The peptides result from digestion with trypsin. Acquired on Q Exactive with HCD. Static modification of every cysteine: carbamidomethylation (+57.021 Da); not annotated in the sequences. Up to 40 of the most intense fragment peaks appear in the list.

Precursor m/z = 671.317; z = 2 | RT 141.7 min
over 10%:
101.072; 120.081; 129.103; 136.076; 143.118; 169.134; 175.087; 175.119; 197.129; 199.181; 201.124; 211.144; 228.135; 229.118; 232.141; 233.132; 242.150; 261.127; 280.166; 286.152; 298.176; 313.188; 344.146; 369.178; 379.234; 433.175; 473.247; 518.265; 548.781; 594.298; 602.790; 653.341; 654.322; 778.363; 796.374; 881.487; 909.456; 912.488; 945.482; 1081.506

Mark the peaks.
175.119 is y1 +R, 232.141 is y2 +G, 594.298 is y5 +SFQ, 796.374 is y6 +W(+15.99), 909.456 is y7 +L, 1081.506 is y9 +GD, 261.127 is b2 +M(+15.99)L, 433.175 is b4 +GD, 778.363 is y6-H2O, 197.129 is b2-CH4SO, 369.178 is b4-CH4SO, 233.132 is a2, 201.124 is internal DL-CO, 229.118 is internal DL, 101.072 is Imm-Q, 120.081 is Imm-F

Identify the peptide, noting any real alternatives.
M(+15.99)LGDLW(+15.99)SFQGR
Est. probability: 0.90

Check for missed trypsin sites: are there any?
Zero.

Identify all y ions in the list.
y1, y2, y5, y6, y7 and y9.

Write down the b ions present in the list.
b2 and b4.

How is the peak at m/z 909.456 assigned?
m/z 909.456 is identified as y7, representing the last 7 residues (LWSFQGR), charge 1+.